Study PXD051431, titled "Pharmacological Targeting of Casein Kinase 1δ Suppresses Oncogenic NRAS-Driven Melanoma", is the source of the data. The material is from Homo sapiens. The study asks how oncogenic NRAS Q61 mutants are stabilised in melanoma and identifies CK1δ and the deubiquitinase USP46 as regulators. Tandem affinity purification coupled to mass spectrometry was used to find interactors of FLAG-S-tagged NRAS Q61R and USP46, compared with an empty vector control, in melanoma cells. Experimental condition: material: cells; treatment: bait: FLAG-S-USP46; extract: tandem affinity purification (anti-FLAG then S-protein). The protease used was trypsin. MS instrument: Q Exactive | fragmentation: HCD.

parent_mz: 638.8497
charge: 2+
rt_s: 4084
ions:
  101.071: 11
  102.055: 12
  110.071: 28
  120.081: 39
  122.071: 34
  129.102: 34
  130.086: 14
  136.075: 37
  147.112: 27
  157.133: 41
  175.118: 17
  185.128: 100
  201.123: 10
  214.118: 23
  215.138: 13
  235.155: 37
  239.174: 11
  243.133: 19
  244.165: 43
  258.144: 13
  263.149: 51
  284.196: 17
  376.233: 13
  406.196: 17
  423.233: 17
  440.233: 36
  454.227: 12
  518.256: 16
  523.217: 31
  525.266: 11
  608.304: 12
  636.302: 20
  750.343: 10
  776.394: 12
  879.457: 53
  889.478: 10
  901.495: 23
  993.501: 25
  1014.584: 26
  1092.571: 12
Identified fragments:
  147.112 y1 +K
  244.165 y2 +P
  879.457 y7
  440.233 y7^2
  993.501 y8 +N
  1092.571 y9 +V
  185.128 b2 +IA
  284.196 b3 +V
  129.102 y1-H2O
  130.086 y1-NH3
  157.133 a2
  214.118 internal VN
  523.217 internal PYFD
  636.302 internal PYFDI
  120.081 F immonium
  136.075 Y immonium
Rank 1: IAVNPYFDIPK (very strong, 99%)
Mods: none
Elemental formula: C62H93N13O16
Backbone bonds with an ion: 5 of 10
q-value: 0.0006
From protein: Unconventional myosin-VI (MYO6, Q9UM54)
Protein positions: 95-105
Organism: Homo sapiens